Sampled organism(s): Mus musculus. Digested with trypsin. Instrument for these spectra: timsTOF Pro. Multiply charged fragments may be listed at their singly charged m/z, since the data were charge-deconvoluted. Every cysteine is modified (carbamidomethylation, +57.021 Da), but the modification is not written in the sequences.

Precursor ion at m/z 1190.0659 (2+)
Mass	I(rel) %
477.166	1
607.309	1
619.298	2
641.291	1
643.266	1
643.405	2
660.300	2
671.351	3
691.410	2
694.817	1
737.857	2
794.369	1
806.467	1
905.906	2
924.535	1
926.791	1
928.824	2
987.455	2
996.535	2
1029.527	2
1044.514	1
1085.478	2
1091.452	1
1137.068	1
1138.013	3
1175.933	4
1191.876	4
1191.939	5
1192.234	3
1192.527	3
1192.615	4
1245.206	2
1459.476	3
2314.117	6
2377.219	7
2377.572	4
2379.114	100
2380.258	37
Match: M(+15.99)FHPNVYADGSICLDILQNR
Match probability: 60%
Next best: something else, 40%
Precursor neutral mass: 2378.117 Da
Assigned peaks: 643.266 b_5, 737.857 y_13^2, 1091.452 b_9, 2379.114 prec